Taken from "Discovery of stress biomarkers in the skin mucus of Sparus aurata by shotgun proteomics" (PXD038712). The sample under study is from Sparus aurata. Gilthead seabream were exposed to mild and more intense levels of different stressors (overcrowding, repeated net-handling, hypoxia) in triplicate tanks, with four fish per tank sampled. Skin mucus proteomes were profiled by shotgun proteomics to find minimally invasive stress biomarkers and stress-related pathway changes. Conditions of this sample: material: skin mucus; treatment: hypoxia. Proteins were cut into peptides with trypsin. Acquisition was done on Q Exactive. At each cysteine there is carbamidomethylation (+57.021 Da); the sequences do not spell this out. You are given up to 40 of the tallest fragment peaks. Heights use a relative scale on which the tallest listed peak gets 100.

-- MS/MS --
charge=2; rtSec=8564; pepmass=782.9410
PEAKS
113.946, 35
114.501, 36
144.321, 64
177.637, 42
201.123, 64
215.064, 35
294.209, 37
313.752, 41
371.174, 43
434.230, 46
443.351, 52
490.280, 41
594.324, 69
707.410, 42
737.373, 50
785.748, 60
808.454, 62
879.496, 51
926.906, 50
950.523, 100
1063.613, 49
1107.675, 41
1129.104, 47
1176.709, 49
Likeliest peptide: MGLSLLAATIGGGLYK, 90%
Modifications: none; Error: -1.3 ppm; Bond coverage: 7 of 15; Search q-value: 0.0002; From protein: Si:ch211-210b2.2 (LOC115569421, A0A671TIB5); Observed mass: 1563.867 Da
Explained peaks: b4-H2O (371.174), y6 (594.324), y7 (707.410), y8 (808.454), y9 (879.496), y10 (950.523), y11 (1063.613), y12 (1176.709)